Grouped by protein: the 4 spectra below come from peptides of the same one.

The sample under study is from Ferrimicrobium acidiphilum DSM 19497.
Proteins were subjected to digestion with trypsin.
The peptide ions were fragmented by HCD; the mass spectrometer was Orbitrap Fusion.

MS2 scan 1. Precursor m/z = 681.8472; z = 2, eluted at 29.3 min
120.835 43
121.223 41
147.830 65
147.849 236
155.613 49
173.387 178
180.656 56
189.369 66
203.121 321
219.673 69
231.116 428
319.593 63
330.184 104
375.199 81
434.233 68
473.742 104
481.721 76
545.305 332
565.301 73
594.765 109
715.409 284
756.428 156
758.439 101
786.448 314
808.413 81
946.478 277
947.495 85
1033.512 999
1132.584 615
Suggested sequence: MVVSC(+57.02)AGIGIAER
Match confidence: 0.99
Peak assignments: 203.121 -> a2; 231.116 -> b2; 330.184 -> b3; 375.199 -> y3; 473.742 -> y9^2; 545.305 -> y5; 715.409 -> y7; 786.448 -> y8; 946.478 -> y9; 1033.512 -> y10; 1132.584 -> y11

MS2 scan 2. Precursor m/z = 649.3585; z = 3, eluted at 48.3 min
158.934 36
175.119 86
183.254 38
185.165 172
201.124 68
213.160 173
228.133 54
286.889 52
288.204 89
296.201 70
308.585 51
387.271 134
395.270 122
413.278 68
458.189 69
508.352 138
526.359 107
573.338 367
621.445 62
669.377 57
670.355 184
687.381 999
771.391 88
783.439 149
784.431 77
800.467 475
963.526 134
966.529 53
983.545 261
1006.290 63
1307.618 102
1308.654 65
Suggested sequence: LVLSILDNDYLNGEVIR
Match confidence: 0.99
Peak assignments: 175.119 -> y1; 185.165 -> a2; 201.124 -> internal LS; 213.160 -> b2; 228.133 -> internal LN; 288.204 -> y2; 387.271 -> y3; 395.270 -> b4-H2O; 413.278 -> b4; 458.189 -> internal LDND; 508.352 -> b5-H2O; 526.359 -> b5; 573.338 -> y5; 621.445 -> b6-H2O; 669.377 -> y6-H2O; 670.355 -> y6-NH3; 687.381 -> y6; 783.439 -> y7-NH3; 800.467 -> y7; 963.526 -> y8; 966.529 -> b9-NH3; 983.545 -> b9; 1307.618 -> y11

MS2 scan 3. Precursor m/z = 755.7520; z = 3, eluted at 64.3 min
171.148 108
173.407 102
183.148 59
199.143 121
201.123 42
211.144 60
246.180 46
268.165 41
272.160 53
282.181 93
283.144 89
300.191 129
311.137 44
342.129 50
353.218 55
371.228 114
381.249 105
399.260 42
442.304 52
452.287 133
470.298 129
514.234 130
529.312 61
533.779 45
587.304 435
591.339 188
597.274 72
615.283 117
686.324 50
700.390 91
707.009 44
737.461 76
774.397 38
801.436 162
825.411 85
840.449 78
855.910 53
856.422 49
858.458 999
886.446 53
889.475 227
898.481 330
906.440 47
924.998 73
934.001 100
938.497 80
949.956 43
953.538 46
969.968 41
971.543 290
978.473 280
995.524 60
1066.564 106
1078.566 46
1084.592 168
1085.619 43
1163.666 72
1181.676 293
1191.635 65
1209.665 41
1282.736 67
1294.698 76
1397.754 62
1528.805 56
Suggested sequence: VVTVAPGIMDTPLLGTLPEDVK
Match confidence: 0.99
Peak assignments: 171.148 -> a2; 183.148 -> internal PL-CO; 199.143 -> b2; 201.123 -> internal VT; 211.144 -> internal PL; 246.180 -> y2; 268.165 -> internal VAP; 272.160 -> internal TVA; 282.181 -> b3-H2O; 300.191 -> b3; 342.129 -> internal PED; 371.228 -> internal VTVA; 381.249 -> b4-H2O; 399.260 -> b4; 442.304 -> a5; 452.287 -> b5-H2O; 470.298 -> b5; 514.234 -> internal PGIMD; 587.304 -> y5; 591.339 -> y11^2; 615.283 -> internal PGIMDT; 700.390 -> y6; 737.461 -> b8; 801.436 -> y7; 840.449 -> y8-H2O; 858.458 -> y8; 889.475 -> y17-H2O^2; 898.481 -> y17^2; 924.998 -> y18-H2O^2; 934.001 -> y18^2; 953.538 -> y9-H2O; 971.543 -> y9; 1066.564 -> b11-H2O; 1163.666 -> y11-H2O; 1181.676 -> y11; 1282.736 -> y12; 1294.698 -> b13; 1397.754 -> y13; 1528.805 -> y14

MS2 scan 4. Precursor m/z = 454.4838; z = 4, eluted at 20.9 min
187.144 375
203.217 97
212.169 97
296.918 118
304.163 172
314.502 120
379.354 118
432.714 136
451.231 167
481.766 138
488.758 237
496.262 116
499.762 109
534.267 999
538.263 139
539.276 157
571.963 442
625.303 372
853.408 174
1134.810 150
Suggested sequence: TIDRGGKPHDLSSFER
Match confidence: 0.99
Peak assignments: 187.144 -> a2; 304.163 -> y2; 451.231 -> y3; 481.766 -> b9^2; 534.267 -> y14^3; 538.263 -> y4; 539.276 -> b10^2; 571.963 -> y15^3; 853.408 -> y7

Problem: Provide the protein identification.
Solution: 3-oxoacyl-[acyl-carrier-protein] reductase FabG (fabG1, A0A0D8FXX1).

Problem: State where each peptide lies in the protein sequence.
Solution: MVVSCAGIGIAER (81-93), TIDRGGKPHDLSSFER (94-109), VVTVAPGIMDTPLLGTLPEDVK (185-206), LVLSILDNDYLNGEVIR (228-244).

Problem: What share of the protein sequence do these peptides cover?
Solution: 27% (68 of 254 residues).